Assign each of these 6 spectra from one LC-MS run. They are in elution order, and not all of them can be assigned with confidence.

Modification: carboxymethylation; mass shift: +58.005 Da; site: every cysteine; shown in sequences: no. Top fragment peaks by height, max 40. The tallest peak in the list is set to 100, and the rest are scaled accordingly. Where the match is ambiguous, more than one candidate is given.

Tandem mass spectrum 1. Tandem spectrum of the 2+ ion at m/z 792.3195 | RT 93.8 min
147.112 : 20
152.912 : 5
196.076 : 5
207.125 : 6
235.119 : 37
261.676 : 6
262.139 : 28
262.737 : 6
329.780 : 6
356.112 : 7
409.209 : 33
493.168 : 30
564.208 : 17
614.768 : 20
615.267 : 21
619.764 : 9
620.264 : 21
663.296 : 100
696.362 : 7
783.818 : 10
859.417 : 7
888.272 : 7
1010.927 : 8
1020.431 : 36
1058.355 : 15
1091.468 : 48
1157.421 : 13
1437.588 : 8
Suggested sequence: [Formyl]-DDPHACYSTVFDK (prob. 90%)
Modifications: formylation on the N-terminus | Theoretical neutral mass: 1582.6246 Da | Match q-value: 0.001 | Observed mass: 1582.624 Da
What each peak is: 147.112 y1, 207.125 PH-CO internal, 235.119 PH internal, 262.139 y2, 356.112 b3, 409.209 y3, 493.168 b4, 564.208 b5, 614.768 y10²⁺, 615.267 y10²⁺ 13C, 663.296 y11²⁺, 696.362 y6, 783.818 parent-NH3²⁺, 859.417 y7, 888.272 b7, 1020.431 y8, 1058.355 b9-H2O, 1091.468 y9, 1157.421 b10-H2O

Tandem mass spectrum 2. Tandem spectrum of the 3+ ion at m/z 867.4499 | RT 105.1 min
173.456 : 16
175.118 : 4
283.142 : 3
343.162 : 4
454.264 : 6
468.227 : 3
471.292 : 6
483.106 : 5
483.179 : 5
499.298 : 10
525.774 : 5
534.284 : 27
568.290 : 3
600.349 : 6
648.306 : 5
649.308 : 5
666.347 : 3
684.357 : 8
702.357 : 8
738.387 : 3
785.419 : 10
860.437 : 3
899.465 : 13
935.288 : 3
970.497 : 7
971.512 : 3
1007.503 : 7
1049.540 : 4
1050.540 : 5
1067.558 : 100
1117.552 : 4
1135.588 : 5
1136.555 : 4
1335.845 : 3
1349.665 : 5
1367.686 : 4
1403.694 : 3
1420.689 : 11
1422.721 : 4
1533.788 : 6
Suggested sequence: [Formyl]-TKTETITGFQVDAIPANGQTPVQR (prob. 30%); TKTET[Formyl]ITGFQVDAIPANGQTPVQR (prob. 20%); T[Formyl]KTETITGFQVDAIPANGQTPVQR (prob. 20%); TKT[Formyl]ETITGFQVDAIPANGQTPVQR (prob. 20%)
Observed mass: 2599.328 Da
What each peak is under the best match: 175.118 y1, 283.142 PAN internal, 343.162 QVD internal, 499.298 y4, 525.774 y10-NH3²⁺, 534.284 y10²⁺, 568.290 b10²⁺, 600.349 y5, 684.357 b6-H2O, 702.357 b6, 785.419 y7, 860.437 b8, 899.465 y8, 970.497 y9, 1007.503 b9, 1049.540 y10-H2O, 1050.540 y10-NH3, 1067.558 y10, 1117.552 b10-H2O, 1349.665 b12, 1403.694 b13-NH3, 1420.689 b13, 1533.788 b14

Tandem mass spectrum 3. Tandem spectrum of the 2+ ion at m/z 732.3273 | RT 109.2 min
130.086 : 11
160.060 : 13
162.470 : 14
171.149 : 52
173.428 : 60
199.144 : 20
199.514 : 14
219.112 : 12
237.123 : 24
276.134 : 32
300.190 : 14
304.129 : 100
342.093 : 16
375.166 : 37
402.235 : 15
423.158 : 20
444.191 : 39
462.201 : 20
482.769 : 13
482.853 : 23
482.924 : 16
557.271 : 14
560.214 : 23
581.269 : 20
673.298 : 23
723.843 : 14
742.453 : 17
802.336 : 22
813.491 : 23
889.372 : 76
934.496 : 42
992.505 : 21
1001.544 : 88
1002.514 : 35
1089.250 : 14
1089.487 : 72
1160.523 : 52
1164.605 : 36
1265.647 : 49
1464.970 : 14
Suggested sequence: [Formyl]-GAFASLSELHCDK (prob. 90%)
Modifications: formylation on the N-terminus | Theoretical neutral mass: 1462.6398 Da | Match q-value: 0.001 | Observed mass: 1462.640 Da
What each peak is: 130.086 y1-NH3, 219.112 AF internal, 276.134 a3, 304.129 b3, 375.166 b4, 423.158 y3, 444.191 b5-H2O, 462.201 b5, 557.271 b6-H2O, 560.214 y4, 673.298 y5, 802.336 y6, 889.372 y7, 1089.487 y9, 1160.523 y10

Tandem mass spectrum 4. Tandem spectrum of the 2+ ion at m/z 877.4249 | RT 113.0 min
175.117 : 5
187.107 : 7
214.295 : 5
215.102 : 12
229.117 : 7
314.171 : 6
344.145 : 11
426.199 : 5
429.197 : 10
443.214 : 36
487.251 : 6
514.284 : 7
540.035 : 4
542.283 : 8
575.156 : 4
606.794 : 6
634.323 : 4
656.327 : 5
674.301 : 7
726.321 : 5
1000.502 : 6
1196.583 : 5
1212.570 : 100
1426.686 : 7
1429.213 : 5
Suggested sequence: VDIDVPDVNIEGPDT[Formyl]K (prob. 35%); something unlisted (prob. 65%)
Observed mass: 1752.835 Da
What each peak is: 187.107 a2, 215.102 b2, 229.117 DI internal, 344.145 DID internal, 426.199 PDVN internal, 443.214 b4, 542.283 b5, 606.794 y11²⁺, 656.327 y12²⁺, 674.301 y6, 1000.502 y9, 1212.570 y11, 1426.686 y13

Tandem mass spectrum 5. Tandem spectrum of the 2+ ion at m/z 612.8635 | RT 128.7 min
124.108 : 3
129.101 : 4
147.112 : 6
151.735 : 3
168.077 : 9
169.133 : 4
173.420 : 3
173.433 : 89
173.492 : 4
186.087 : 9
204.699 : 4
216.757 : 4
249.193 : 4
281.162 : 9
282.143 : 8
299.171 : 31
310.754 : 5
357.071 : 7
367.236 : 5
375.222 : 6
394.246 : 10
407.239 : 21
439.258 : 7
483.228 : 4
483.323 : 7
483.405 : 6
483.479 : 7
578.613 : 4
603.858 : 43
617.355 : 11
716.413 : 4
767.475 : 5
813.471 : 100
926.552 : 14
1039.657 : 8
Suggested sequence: QGLLPVLES[Formyl]LK (prob. 90%)
Modifications: formylation on S9 | Theoretical neutral mass: 1223.7125 Da | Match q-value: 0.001 | Observed mass: 1223.712 Da
What each peak is: 129.101 y1-H2O, 147.112 y1, 168.077 b2-H2O, 186.087 b2, 281.162 b3-H2O, 282.143 b3-NH3, 299.171 b3, 375.222 y3, 394.246 b4-H2O, 407.239 y7²⁺, 439.258 PVLE internal, 603.858 parent-H2O²⁺, 617.355 y5, 716.413 y6, 813.471 y7, 926.552 y8

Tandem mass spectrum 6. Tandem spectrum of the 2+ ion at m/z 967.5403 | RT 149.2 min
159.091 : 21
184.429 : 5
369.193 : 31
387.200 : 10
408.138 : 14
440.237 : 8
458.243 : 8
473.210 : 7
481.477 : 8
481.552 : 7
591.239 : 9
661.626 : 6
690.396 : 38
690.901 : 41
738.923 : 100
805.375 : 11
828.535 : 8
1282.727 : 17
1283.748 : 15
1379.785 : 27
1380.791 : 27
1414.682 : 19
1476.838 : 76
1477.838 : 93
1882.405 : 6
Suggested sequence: VTWAPPPS[Formyl]IELTNLLVR (prob. 35%); something unlisted (prob. 65%)
Observed mass: 1933.066 Da
What each peak is: 159.091 imm(W), 369.193 b3-H2O, 387.200 b3, 458.243 b4, 690.396 y12²⁺, 690.901 y12²⁺ 13C, 738.923 y13²⁺, 828.535 y7, 1282.727 y11, 1379.785 y12, 1380.791 y12 13C, 1476.838 y13, 1477.838 y13 13C

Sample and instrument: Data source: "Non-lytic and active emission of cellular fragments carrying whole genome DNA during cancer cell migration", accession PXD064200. Source organism: Mus musculus. The study characterises large non-lytic cellular fragments, termed motile vesicles (MoVes), released by migrating cancer cells, and asks whether they carry genomic DNA and distinct proteins. Vesicle proteins isolated from the conditioned medium of mouse 4T1 breast cancer cells were profiled by LC-MS/MS. Only one run is deposited here, so no comparisons are supported. EV proteins from 200 ml conditioned medium; 20 µg in-gel stacking, DTT reduction, alkylation, trypsin; C18 nanoLC 3 h gradient; Orbitrap Fusion DDA, MS1 120k, HCD 15k, top speed. enzyme=trypsin. Measurements were performed with Orbitrap Fusion as the instrument.